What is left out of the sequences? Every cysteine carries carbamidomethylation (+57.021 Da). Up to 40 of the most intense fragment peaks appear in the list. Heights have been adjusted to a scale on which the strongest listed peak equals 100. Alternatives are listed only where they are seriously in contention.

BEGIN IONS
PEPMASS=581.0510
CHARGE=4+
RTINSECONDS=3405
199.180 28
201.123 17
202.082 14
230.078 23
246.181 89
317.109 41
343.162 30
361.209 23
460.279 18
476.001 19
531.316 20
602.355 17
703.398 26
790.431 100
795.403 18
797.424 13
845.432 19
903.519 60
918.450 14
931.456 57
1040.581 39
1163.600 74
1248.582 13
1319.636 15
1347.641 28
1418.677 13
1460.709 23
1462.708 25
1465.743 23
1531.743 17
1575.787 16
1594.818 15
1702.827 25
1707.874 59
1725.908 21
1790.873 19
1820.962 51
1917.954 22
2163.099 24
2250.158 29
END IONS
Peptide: ASNDLINKDFYHLSTAAVDVK
ID confidence: very strong
Modified residues: none
Molecular formula: C103H161N27O34
Monoisotopic mass: 2320.1699 Da
Precursor mass error: +2.1 ppm
Intensity explained: 72%
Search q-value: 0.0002
Protein's organism: Candida albicans
Neutral mass: 2320.175 Da
What each peak is: 201.123 is int(LS); 202.082 is int(SN); 230.078 is int(ND); 246.181 is y2; 317.109 is int(SND); 343.162 is int(NDL); 361.209 is y3; 460.279 is y4; 531.316 is y5; 602.355 is y6; 703.398 is y7; 790.431 is y8; 797.424 is y14^2; 845.432 is y15-H2O^2; 903.519 is y9; 931.456 is b17^2; 1040.581 is y10; 1418.677 is b12; 1465.743 is y13; 1531.743 is b13; 1702.827 is b15-NH3; 1707.874 is y15; 1790.873 is b16; 1820.962 is y16; 2163.099 is y19; 2250.158 is y20

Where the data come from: The origin of the sample is Candida albicans. The protease used was trypsin. Measured on Q Exactive.